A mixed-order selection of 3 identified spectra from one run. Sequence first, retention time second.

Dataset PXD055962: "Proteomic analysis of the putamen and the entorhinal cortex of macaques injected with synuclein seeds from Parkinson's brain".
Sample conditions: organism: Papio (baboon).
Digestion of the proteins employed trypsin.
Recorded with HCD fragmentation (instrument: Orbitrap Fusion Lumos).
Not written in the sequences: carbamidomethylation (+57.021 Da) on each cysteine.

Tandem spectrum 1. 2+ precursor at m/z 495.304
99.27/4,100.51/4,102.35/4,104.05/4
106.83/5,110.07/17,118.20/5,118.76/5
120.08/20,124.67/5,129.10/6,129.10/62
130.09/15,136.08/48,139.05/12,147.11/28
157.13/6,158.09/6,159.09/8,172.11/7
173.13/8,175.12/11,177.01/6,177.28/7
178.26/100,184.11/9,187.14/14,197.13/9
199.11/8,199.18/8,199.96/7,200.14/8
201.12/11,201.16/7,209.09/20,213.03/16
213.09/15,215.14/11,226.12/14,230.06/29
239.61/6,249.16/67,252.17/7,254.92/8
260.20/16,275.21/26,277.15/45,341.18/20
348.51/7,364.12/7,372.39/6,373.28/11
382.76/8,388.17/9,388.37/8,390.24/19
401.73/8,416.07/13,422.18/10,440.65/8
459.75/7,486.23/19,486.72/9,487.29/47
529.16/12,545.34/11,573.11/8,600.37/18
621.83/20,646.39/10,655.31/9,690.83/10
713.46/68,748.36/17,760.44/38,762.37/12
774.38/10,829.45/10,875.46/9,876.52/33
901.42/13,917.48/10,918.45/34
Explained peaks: 147.11 y1 +K, 275.21 y2 +K, 487.29 y4 +PD, 713.46 y6 +LL, 876.52 y7 +Y, 277.15 b2 +IY, 390.24 b3 +L, 600.37 b5 +LP, 129.10 y1-H2O, 130.09 y1-NH3, 249.16 a2, 341.18 internal-PDK, 136.08 Imm-Y
Ranking:
1. IYLLPDKK | 99%
Elution time: 35.5 minutes

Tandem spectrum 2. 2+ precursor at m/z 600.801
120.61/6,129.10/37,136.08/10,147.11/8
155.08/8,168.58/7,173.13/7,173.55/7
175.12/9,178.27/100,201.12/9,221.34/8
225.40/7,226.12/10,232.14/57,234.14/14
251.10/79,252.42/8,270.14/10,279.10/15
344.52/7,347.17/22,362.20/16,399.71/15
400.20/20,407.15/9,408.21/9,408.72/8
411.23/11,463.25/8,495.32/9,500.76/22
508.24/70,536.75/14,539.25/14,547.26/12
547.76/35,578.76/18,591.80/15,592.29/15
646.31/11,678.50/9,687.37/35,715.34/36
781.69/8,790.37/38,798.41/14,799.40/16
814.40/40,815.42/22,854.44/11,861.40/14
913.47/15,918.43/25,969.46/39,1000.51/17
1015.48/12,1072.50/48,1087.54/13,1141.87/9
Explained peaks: 175.12 y1 +R, 232.14 y2 +G, 347.17 y3 +D, 646.31 y6 +ALD, 790.37 y8 +GS, 861.40 y9 +A, 918.43 y10 +G, 1015.48 y11 +P, 508.24 y11++, 1072.50 y12 +G, 536.75 y12++, 411.23 b5, 854.44 b10, 969.46 b11 +D, 715.34 y7-H2O, 226.12 b6-NH3++, 591.80 parent-H2O++, 592.29 parent-NH3++
Ranking:
1. KGPGAGSALDDGR | 99%
Elution time: 19.1 minutes

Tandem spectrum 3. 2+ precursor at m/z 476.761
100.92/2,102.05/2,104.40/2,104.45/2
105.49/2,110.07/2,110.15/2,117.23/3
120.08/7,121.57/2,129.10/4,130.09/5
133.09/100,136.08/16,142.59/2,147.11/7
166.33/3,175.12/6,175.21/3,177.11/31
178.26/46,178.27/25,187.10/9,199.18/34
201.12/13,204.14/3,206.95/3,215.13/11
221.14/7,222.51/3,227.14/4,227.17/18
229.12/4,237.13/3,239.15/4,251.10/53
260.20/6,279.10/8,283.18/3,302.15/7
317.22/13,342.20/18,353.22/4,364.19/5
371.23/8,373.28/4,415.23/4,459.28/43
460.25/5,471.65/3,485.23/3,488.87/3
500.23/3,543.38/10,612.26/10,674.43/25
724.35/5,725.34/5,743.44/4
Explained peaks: 147.11 y1 +K, 260.20 y2 +I, 373.28 y3 +L, 543.38 y5 +AV, 674.43 y6 +M, 279.10 b2 +DY, 129.10 y1-H2O, 130.09 y1-NH3, 251.10 a2, 302.15 internal-MAV, 415.23 internal-MAVL, 136.08 Imm-Y
Ranking:
1. DYMAVLIK | 99%
Elution time: 59.3 minutes